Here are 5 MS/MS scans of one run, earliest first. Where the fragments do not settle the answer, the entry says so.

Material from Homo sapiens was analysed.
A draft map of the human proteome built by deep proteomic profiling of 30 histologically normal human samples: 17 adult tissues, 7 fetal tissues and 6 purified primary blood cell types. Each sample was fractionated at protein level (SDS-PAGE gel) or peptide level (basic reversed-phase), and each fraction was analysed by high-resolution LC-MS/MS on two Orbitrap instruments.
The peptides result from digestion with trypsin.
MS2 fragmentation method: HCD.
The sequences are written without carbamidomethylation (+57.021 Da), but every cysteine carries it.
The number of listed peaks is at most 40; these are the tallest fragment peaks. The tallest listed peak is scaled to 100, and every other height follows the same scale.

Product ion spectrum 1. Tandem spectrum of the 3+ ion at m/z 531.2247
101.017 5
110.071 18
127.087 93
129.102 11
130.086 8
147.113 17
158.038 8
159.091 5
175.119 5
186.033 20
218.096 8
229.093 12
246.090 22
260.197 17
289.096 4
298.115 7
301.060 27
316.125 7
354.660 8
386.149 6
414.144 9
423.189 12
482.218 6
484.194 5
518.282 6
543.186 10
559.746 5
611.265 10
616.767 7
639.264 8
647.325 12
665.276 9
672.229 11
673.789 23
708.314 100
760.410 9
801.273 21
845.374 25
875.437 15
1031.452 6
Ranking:
- [Carbamyl]-AMNNSWHPECFR [99%]
Cleavages seen: 9 of 11
Ions assigned:
| m/z | ion |
|---|---|
| 175.119 | y1 |
| 482.218 | y3 |
| 611.265 | y4 |
| 708.314 | y5 |
| 354.660 | y5 2+ |
| 845.374 | y6 |
| 423.189 | y6 2+ |
| 1031.452 | y7 |
| 559.746 | y8 2+ |
| 616.767 | y9 2+ |
| 673.789 | y10 2+ |
| 246.090 | b2 |
| 665.276 | y10-NH3 2+ |
| 218.096 | a2 |
| 229.093 | int(NN) |
| 298.115 | int(NNS-H2O) |
| 316.125 | int(NNS) |
| 110.071 | immonium H |
| 159.091 | immonium W |

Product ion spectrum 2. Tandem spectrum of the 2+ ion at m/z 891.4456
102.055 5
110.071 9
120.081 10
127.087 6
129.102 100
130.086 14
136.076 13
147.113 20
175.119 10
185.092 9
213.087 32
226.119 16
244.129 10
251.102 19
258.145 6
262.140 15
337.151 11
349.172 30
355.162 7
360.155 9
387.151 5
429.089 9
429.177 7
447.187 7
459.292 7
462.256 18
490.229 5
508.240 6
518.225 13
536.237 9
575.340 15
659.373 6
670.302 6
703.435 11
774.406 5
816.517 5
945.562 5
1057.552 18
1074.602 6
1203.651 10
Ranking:
- [Carbamyl]-EDKYEEEIKLLSDK [99%]
Cleavages seen: 10 of 13
Ions assigned:
| m/z | ion |
|---|---|
| 147.113 | y1 |
| 262.140 | y2 |
| 349.172 | y3 |
| 462.256 | y4 |
| 575.340 | y5 |
| 703.435 | y6 |
| 816.517 | y7 |
| 945.562 | y8 |
| 1074.602 | y9 |
| 1203.651 | y10 |
| 129.102 | y1-H2O |
| 130.086 | y1-NH3 |
| 244.129 | y2-H2O |
| 536.237 | int(DKYE) |
| 102.055 | immonium E |
| 136.076 | immonium Y |

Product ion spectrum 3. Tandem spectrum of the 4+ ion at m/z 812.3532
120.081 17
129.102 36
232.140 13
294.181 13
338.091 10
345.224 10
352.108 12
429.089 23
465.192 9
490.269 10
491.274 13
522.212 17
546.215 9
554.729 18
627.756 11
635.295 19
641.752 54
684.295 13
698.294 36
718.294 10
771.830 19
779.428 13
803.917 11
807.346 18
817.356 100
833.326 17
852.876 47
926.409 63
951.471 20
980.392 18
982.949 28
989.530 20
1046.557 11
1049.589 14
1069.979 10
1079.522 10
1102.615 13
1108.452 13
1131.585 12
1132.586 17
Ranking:
- [Carbamyl]-KYCEHDFQMLFAPCCHQCGEFIIGR [90%]
Cleavages seen: 8 of 24
Ions assigned:
| m/z | ion |
|---|---|
| 232.140 | y2 |
| 345.224 | y3 |
| 951.471 | y8 |
| 1079.522 | y9 |
| 817.356 | y13 2+ |
| 852.876 | y14 2+ |
| 926.409 | y15 2+ |
| 982.949 | y16 2+ |
| 641.752 | b9 2+ |
| 698.294 | b10 2+ |
| 771.830 | b11 2+ |
| 807.346 | b12 2+ |
| 120.081 | immonium F |

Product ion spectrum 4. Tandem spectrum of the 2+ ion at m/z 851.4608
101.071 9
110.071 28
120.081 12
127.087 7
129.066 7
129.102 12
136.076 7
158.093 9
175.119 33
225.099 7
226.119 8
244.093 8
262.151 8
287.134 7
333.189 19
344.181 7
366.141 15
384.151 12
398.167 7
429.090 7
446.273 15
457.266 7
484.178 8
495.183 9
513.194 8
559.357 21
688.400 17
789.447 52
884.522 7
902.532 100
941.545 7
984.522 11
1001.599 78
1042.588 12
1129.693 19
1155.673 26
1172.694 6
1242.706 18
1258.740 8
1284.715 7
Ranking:
- [Carbamyl]-GAGTNEKVLTEIIASR [75%]
- GAGTNEK[Carbamyl]VLTEIIASR [20%]
Ions assigned (best match):
| m/z | ion |
|---|---|
| 175.119 | y1 |
| 262.151 | y2 |
| 333.189 | y3 |
| 446.273 | y4 |
| 559.357 | y5 |
| 688.400 | y6 |
| 789.447 | y7 |
| 902.532 | y8 |
| 1001.599 | y9 |
| 1129.693 | y10 |
| 1258.740 | y11 |
| 158.093 | y1-NH3 |
| 884.522 | y8-H2O |
| 101.071 | int(AG-CO) |
| 129.066 | int(AG) |
| 244.093 | int(NE) |
| 344.181 | int(LTE) |
| 457.266 | int(LTEI) |

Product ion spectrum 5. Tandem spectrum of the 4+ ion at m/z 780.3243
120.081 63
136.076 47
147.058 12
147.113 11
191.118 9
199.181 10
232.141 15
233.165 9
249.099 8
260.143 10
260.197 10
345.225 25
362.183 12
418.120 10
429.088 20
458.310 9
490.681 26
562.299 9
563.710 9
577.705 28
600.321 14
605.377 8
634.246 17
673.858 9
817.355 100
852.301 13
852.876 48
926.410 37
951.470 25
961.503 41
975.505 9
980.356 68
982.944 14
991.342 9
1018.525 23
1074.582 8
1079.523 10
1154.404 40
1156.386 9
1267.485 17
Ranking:
- [Carbamyl]-YCEHDFQMLFAPCCHQCGEFIIGR [90%]
Cleavages seen: 10 of 23
Ions assigned:
| m/z | ion |
|---|---|
| 232.141 | y2 |
| 345.225 | y3 |
| 458.310 | y4 |
| 605.377 | y5 |
| 951.470 | y8 |
| 1079.523 | y9 |
| 817.355 | y13 2+ |
| 852.876 | y14 2+ |
| 926.410 | y15 2+ |
| 982.944 | y16 2+ |
| 1154.404 | b8 |
| 577.705 | b8 2+ |
| 1267.485 | b9 |
| 634.246 | b9 2+ |
| 418.120 | int(PCC) |
| 120.081 | immonium F |
| 136.076 | immonium Y |